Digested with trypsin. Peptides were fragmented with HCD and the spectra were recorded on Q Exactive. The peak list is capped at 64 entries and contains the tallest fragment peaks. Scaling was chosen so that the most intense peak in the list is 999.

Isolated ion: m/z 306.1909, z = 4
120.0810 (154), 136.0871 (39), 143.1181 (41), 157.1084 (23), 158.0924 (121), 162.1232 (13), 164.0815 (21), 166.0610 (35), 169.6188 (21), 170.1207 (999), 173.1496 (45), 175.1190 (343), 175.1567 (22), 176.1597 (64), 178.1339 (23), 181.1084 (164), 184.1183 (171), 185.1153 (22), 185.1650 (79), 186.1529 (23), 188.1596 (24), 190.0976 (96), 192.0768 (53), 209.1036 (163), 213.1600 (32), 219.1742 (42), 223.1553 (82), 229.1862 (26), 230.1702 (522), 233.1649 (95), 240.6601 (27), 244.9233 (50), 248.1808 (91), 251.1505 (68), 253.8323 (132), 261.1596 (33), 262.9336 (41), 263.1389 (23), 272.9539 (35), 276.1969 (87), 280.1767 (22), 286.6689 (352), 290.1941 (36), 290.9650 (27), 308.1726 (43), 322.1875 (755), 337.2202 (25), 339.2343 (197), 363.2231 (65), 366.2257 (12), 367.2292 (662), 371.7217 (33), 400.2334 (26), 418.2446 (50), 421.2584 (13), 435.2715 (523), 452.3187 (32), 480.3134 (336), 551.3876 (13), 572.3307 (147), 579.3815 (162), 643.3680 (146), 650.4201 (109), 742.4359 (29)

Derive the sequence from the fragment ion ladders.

The 4+ precursor ion, m/z 306.1909, has neutral mass 1220.734 Da.

y series, read from the C-terminus, beginning at water plus a proton (19.018):
y1 175.1190: +156.1012 = R
y2 322.1875: +147.0685 = F
y3 435.2715: +113.0840 = L/I
y4 572.3307: +137.0592 = H
y5 643.3680: +71.0373 = A
y6 742.4359: +99.0679 = V
From the end of the y ladder to the whole peptide (MH+): 479.31 = a gap (could be H + L/I, after taking off the terminal +229.16, in either order)

For the b series, read from the N-terminus and start from a proton (1.007):
b1 367.2292: +366.2219 = H with the terminal +229.16
b2 480.3134: +113.0842 = L/I
b3 579.3815: +99.0681 = V
b4 650.4201: +71.0386 = A

For the matched peptide, [TMT6plex]-HLVAHLFR, the calculated mass is 1220.735 Da. Caveat: nothing in these steps tells L from I.

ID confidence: 0.99
Peak annotations: imm. F = 120.08 | y(1)-H2O = 157.11 | y(1)-NH3 = 158.09 | y(1) = 175.12 | internal AH-CO = 181.11 | b(1)²⁺ = 184.12 | internal LV-CO = 185.17 | internal AH = 209.10 | internal LV = 213.16 | internal HL-CO = 223.16 | whole tag = 230.17 | internal LF-CO = 233.16 | b(2)²⁺ = 240.66 | internal HL = 251.15 | internal LF = 261.16 | y(4)²⁺ = 286.67 | b(3)²⁺ = 290.19 | internal VAH = 308.17 | y(2) = 322.19 | a(1) = 339.23 | b(1) = 367.23 | y(6)²⁺ = 371.72 | y(3)-NH3 = 418.24 | internal LVAH = 421.26 | y(3) = 435.27 | a(2) = 452.32 | b(2) = 480.31 | a(3) = 551.39 | y(4) = 572.33 | b(3) = 579.38 | y(5) = 643.37 | b(4) = 650.42 | y(6) = 742.44